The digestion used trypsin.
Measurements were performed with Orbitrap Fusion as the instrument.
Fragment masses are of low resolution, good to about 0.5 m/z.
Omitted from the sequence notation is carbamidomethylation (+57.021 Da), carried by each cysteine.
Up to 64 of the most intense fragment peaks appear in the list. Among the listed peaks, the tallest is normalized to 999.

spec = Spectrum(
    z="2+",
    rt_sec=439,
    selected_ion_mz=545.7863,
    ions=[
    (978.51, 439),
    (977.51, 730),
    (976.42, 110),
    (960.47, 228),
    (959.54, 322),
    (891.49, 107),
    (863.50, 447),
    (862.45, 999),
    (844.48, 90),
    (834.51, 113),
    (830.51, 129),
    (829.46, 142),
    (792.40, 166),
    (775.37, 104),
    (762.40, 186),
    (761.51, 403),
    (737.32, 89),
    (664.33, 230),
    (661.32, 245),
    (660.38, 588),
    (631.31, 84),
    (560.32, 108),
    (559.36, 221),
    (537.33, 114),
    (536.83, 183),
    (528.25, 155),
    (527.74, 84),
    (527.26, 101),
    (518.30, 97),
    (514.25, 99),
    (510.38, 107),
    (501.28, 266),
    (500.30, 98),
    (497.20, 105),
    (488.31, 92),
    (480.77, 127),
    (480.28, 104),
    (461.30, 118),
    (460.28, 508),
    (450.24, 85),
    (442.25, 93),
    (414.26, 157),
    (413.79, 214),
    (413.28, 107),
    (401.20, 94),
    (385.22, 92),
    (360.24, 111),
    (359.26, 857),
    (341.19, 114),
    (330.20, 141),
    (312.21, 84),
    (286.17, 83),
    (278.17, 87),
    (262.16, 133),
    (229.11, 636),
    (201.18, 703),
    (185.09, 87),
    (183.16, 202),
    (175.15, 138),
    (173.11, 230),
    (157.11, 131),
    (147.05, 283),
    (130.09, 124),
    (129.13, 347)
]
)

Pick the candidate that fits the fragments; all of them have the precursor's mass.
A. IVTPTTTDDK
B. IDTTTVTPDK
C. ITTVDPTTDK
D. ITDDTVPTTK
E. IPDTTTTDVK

B
b and y ion matches: 4 for A, 13 for B, 5 for C, 4 for D and 4 for E.

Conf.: 99%
Assigned peaks: y1-H2O at 129.13; y1 at 147.05; a2 at 201.18; b2 at 229.11; y2 at 262.16; b3-H2O at 312.21; b3 at 330.20; y3-H2O at 341.19; y3 at 359.26; y3 isotope at 360.24; b4-H2O at 413.28; y4-H2O at 442.25; y4 at 460.28; y4 isotope at 461.30; b5-H2O at 514.25; precursor-H2O^2+ at 536.83; y5 at 559.36; y5 isotope at 560.32; b6 at 631.31; y6 at 660.38; y6 isotope at 661.32; y7 at 761.51; y7 isotope at 762.40; b8 at 829.46; y8-H2O at 844.48; y8 at 862.45; y8 isotope at 863.50; y9 at 977.51; y9 isotope at 978.51